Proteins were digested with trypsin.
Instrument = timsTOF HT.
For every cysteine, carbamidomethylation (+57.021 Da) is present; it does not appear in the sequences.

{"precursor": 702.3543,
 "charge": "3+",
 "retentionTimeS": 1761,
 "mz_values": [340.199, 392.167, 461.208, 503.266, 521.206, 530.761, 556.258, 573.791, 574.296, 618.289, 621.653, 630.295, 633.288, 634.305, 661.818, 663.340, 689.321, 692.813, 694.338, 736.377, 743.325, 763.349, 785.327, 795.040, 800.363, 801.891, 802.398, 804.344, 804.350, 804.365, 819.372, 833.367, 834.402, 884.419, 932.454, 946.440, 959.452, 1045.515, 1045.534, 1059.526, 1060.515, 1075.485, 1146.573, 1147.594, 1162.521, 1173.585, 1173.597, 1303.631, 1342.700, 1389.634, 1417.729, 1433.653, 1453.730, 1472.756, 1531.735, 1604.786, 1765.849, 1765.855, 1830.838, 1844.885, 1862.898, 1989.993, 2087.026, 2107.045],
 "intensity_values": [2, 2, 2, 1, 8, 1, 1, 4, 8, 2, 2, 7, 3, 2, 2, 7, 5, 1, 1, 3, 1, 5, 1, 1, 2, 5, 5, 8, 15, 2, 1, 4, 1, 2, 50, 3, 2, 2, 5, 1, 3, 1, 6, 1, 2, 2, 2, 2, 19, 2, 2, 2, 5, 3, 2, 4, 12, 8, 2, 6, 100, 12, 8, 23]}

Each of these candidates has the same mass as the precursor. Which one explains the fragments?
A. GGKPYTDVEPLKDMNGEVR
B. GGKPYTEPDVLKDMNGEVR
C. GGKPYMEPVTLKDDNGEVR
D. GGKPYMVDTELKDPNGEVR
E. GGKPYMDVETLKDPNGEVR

GGKPYMEPVTLKDDNGEVR, listed as C. A count of matched b and y ions gives 7 for A, 7 for B, 20 for C, 9 for D and 9 for E.

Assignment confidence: almost certain, 99%
Peak assignments: 1862.898 -> y16, 932.454 -> y8, 1342.700 -> y12, 804.350 -> y7, 1765.849 -> y15, 574.296 -> y5, 521.206 -> int(PYME), 663.340 -> y12-NH3^2+, 1146.573 -> y10, 1844.885 -> y16-H2O, 802.398 -> y14^2+ M+1, 1045.534 -> y9, 689.321 -> y6, 763.349 -> b7, 1453.730 -> y13-H2O, 801.891 -> y14^2+, 573.791 -> y10^2+, 1060.515 -> b10, 736.377 -> y13^2+, 1173.597 -> b11, 340.199 -> b4, 634.305 -> b6, 392.167 -> int(PYM), 1531.735 -> b14, 503.266 -> b5, 530.761 -> b10^2+